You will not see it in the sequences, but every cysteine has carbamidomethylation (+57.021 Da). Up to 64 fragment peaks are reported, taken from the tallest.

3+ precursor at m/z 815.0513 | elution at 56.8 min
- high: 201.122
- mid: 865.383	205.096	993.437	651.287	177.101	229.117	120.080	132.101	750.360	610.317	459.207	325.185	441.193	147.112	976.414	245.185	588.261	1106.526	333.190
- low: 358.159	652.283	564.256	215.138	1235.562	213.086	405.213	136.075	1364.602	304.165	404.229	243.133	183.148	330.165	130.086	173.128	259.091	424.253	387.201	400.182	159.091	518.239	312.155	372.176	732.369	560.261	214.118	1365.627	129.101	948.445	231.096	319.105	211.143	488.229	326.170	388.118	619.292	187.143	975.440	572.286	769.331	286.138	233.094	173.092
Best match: GFVTMTLESLEEIQDVSCAWK (secure, 99%)
Formula: C107H167N25O36S2; Matched intensity: 68%; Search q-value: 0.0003; Species: Homo sapiens
What each peak is:
147.112  y1 +K
333.190  y2 +W
404.229  y3 +A
564.256  y4 +C
651.287  y5 +S
750.360  y6 +V
865.383  y7 +D
993.437  y8 +Q
1106.526  y9 +I
1235.562  y10 +E
1364.602  y11 +E
205.096  b2 +GF
304.165  b3 +V
405.213  b4 +T
129.101  y1-H2O
130.086  y1-NH3
975.440  y8-H2O
976.414  y8-NH3
387.201  b4-H2O
518.239  b5-H2O
619.292  b6-H2O
732.369  b7-H2O
948.445  b9-H2O
177.101  a2
173.128  internal-VT-CO
187.143  internal-TL-CO
201.122  internal-VT
215.138  internal-TL
231.096  internal-EE-CO
233.094  internal-TM
243.133  internal-LE
259.091  internal-EE
312.155  internal-LES-H2O
319.105  internal-SCA
330.165  internal-LES
372.176  internal-LEE
459.207  internal-ESLE
120.080  immonium F
159.091  immonium W

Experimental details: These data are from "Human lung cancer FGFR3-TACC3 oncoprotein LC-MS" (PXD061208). The sample was taken from Homo sapiens. Sample details: strain: A549; material: cell lysate immunoprecipitate; extract: anti-FLAG immunoprecipitation. Proteolysis was carried out with trypsin. Fragmentation: HCD; instrument: Orbitrap Exploris 480.